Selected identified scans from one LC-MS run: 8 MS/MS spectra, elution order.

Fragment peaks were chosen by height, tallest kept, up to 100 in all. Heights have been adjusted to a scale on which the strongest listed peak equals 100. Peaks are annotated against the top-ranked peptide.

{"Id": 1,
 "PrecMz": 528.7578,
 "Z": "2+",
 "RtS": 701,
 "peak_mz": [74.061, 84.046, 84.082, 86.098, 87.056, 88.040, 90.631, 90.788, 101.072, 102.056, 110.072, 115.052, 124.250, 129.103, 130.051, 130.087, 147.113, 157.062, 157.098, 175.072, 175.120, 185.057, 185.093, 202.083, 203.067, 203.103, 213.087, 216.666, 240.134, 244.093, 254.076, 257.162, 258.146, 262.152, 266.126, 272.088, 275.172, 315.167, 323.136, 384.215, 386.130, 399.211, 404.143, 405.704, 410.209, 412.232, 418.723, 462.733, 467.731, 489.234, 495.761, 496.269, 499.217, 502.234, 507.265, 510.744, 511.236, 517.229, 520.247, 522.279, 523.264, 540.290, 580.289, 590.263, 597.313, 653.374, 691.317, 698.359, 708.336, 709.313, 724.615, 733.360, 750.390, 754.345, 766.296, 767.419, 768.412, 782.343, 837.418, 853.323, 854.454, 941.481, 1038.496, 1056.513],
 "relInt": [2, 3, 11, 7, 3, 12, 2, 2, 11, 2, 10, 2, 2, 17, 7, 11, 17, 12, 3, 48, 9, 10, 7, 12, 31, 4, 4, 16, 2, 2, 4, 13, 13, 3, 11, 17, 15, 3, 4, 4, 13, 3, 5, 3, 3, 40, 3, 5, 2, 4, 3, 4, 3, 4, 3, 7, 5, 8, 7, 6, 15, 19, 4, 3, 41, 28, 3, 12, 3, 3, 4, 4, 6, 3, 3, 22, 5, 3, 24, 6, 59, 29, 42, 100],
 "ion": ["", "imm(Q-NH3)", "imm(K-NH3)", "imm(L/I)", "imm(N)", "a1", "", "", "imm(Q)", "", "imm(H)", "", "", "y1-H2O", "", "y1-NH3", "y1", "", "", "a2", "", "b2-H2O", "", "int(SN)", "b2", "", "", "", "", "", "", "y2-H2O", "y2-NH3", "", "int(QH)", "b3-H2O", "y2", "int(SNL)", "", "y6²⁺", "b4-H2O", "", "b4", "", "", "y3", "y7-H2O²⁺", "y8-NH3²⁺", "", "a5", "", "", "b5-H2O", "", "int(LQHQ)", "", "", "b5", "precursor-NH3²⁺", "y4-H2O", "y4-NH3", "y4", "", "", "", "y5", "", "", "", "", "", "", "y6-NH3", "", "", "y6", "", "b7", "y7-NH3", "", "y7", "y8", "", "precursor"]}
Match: DSSNLQHQK (high)
Precursor neutral mass: 1055.501 Da

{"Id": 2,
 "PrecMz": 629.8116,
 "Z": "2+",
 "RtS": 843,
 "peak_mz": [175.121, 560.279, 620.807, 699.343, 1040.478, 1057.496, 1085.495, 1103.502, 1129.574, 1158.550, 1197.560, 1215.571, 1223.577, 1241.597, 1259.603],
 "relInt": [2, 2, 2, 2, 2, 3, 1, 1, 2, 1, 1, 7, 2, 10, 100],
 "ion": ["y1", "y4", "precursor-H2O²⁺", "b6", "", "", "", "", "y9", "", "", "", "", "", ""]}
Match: EAVRQDEQQR (fairly high)
Precursor neutral mass: 1257.609 Da

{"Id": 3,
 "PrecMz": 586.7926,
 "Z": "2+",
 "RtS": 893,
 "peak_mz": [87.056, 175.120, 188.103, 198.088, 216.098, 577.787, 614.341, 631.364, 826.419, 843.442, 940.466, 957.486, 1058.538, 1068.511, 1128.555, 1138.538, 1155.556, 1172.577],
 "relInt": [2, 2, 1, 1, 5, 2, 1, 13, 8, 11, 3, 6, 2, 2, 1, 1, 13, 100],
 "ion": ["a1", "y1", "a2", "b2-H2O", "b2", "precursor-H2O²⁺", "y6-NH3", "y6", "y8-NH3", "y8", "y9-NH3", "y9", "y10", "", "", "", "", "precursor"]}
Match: NTNPDAASRAR (high)
Precursor neutral mass: 1171.571 Da

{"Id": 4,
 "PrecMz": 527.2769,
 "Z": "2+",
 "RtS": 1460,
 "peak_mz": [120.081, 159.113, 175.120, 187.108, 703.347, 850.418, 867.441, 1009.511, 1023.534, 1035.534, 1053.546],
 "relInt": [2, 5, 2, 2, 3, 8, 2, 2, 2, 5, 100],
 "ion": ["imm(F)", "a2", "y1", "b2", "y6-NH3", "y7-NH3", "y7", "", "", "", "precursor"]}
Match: SVFSNRTSR (fairly high)
Precursor neutral mass: 1052.539 Da

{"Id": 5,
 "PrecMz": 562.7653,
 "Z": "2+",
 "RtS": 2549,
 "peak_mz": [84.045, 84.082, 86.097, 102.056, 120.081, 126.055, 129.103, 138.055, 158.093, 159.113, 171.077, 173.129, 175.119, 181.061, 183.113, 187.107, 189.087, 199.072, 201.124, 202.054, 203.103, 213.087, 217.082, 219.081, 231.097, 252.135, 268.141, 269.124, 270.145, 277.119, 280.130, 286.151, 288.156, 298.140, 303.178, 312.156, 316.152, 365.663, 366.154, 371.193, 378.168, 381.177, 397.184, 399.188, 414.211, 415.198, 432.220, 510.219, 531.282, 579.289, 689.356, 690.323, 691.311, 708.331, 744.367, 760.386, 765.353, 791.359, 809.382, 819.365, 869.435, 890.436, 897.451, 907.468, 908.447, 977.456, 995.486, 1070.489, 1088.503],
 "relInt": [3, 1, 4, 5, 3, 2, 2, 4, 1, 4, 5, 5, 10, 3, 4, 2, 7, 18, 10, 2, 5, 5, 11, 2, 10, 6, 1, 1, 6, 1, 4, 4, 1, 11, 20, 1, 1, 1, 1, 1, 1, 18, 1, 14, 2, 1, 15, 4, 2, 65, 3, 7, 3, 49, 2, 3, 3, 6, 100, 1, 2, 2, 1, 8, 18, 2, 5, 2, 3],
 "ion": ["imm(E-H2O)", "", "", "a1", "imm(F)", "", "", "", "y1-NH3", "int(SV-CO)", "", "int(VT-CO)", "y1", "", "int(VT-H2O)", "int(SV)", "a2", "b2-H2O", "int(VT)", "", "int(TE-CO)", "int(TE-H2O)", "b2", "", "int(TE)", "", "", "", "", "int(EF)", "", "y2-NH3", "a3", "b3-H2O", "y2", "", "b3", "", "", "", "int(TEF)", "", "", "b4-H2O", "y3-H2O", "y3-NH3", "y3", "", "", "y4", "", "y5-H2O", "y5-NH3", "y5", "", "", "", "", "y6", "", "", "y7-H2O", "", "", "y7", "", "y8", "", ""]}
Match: ESVTEFEQR (high)
Precursor neutral mass: 1123.516 Da

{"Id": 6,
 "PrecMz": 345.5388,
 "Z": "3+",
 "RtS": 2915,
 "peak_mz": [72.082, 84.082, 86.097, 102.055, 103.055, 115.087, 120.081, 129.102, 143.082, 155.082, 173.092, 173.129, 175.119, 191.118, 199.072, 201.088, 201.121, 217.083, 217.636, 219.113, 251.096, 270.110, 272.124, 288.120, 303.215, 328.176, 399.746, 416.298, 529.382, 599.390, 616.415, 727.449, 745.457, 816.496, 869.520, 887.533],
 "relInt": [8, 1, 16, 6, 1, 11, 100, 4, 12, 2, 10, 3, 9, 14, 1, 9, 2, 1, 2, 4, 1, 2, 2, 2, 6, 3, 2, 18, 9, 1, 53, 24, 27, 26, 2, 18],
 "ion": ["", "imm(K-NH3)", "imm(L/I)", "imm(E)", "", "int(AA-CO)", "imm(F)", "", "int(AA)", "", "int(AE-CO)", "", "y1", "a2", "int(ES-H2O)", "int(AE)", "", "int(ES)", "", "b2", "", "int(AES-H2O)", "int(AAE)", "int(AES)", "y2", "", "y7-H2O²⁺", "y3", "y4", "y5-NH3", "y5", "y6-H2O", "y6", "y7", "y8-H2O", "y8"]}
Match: FAAESIIKR (high)
Precursor neutral mass: 1033.595 Da

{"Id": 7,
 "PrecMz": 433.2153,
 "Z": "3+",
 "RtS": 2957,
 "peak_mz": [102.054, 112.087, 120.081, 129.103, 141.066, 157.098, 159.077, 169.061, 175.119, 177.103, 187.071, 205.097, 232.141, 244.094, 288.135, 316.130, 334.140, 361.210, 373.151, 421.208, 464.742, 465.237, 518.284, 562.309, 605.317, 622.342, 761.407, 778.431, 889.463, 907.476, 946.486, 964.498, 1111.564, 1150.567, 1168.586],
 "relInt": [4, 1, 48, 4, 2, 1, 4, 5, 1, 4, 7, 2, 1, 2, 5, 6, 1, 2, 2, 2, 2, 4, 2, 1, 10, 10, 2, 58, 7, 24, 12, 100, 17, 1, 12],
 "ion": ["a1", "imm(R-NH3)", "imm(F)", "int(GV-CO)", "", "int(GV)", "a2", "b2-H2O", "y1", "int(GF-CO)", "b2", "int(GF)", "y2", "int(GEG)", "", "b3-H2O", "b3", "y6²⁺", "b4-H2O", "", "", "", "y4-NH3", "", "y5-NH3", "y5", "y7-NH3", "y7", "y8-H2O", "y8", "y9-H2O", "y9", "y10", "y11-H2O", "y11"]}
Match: EGFGEGVSFRGR (high)
Precursor neutral mass: 1296.624 Da

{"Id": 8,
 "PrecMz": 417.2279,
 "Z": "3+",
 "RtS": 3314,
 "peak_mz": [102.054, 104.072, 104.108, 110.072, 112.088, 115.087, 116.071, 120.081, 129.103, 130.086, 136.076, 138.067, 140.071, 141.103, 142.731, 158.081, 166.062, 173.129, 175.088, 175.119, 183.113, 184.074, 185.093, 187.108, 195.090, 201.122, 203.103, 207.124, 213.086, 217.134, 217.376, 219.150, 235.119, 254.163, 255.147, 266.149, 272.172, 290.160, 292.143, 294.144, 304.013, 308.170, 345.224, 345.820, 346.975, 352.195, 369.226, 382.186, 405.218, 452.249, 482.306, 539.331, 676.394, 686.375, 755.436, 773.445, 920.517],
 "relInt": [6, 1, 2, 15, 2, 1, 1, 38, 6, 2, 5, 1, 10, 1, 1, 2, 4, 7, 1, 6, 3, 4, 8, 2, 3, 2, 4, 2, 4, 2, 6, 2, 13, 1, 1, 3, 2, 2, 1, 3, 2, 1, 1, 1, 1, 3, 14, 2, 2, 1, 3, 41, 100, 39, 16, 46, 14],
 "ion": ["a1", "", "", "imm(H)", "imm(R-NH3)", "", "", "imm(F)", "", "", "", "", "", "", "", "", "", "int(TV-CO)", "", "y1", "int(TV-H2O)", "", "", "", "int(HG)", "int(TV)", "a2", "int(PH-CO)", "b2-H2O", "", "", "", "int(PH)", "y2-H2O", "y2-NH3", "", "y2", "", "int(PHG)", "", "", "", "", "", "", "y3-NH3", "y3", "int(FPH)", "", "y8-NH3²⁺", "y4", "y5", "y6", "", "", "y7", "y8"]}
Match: ETVFPHGLPPR (high)
Precursor neutral mass: 1248.662 Da

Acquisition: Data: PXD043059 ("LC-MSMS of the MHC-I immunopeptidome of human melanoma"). Taxon: Homo sapiens. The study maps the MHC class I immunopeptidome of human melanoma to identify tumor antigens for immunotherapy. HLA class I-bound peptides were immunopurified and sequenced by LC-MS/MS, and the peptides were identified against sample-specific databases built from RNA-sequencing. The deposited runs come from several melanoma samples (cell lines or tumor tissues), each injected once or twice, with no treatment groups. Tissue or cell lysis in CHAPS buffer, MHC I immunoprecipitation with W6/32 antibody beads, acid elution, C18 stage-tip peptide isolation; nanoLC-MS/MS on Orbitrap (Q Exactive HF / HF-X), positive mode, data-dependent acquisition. Recorded for this sample: extract: MHC class I immunoprecipitated peptides. The peptides were measured without protease digestion.